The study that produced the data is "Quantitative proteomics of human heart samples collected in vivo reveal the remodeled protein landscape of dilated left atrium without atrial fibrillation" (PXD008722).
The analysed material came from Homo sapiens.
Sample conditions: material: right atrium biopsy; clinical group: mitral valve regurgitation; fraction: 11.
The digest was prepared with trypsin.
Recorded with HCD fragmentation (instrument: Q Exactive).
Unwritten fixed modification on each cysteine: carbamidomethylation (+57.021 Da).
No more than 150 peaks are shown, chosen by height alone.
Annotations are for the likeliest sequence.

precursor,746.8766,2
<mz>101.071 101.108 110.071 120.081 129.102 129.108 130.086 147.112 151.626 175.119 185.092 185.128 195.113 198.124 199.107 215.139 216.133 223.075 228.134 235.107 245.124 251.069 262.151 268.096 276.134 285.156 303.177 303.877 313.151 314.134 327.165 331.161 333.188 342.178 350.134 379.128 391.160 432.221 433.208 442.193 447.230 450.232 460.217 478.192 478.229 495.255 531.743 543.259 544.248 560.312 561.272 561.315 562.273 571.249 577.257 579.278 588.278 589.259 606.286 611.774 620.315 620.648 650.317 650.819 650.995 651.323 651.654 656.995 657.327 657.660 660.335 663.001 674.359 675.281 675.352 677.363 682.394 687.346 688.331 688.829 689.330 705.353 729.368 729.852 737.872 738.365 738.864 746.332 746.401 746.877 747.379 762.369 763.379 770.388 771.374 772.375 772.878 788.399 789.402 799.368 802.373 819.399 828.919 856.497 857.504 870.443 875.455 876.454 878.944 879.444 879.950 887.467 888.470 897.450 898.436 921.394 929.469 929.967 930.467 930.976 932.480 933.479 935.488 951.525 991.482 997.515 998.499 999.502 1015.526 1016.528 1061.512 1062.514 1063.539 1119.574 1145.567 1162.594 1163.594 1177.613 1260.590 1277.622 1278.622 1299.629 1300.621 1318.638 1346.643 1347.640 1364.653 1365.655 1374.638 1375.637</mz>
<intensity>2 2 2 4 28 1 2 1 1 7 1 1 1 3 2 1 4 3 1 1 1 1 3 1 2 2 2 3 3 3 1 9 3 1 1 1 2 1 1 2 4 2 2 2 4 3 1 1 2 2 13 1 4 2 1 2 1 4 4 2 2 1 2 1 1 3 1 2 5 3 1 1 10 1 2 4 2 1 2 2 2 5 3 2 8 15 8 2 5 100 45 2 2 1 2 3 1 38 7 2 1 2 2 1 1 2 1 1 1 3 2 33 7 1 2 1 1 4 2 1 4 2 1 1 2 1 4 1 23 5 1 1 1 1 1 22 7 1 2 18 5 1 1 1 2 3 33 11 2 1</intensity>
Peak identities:
y1 +R	175.119
y2 +S	262.151
y3 +A	333.188
y4 +N	447.230
y5 +N	561.272
y6 +L	674.359
y7 +N	788.399
y8 +V	887.467
y9 +Q	1015.526
y10 +F	1162.594
y11 +D	1277.622
y12 +S	1364.653
b2 +KS	216.133
b3 +D	331.161
b4 +F	478.229
b5 +Q	606.286
b6 +V	705.353
b7 +N	819.399
b8 +L	932.480
b12	1318.638
y2-NH3	245.124
y5-H2O	543.259
y5-NH3	544.248
y6-NH3	657.327
y7-H2O	770.388
y7-NH3	771.374
y8-NH3	870.443
y9-H2O	997.515
y9-NH3	998.499
y10-NH3	1145.567
y11-NH3	1260.590
y12-H2O	1346.643
b2-H2O	198.124
b2-NH3	199.107
b3-H2O	313.151
b3-NH3	314.134
b4-H2O	460.217
b5-H2O	588.278
b5-NH3	589.259
b6-H2O	687.346
b6-NH3	688.331
b7-NH3	802.373
b12-H2O	1300.621
a1	101.108
a4	450.232
a6	677.363
p-H2O 2+	737.872
p-NH3 2+	738.365
p 2+	746.877
internal QV	228.134
internal FQ	276.134
internal QVN	342.178
internal SDF	350.134
internal DFQ	391.160
internal SDFQ	478.192
Imm-Q	101.071
Imm-F	120.081
y5 13C	562.273
p-NH3 2+ 13C	738.864
p 2+ 13C	747.379
y7 13C	789.402
y8 13C	888.470
b8 13C	933.479
y9-NH3 13C	999.502
y9 13C	1016.528
y10 13C	1163.594
y11 13C	1278.622
y12-H2O 13C	1347.640
y12 13C	1365.655
Possible peptides:
- KSDFQVNLNNASR | almost certain, 99%
Formula: C62H101N21O22; Precursor error: -2.9 ppm; Matched intensity: 78%; Protein: Catenin delta-1 (CTNND1, O60716); Residues: 846-858; Observed mass: 1491.739 Da; Order not shown by the fragments: none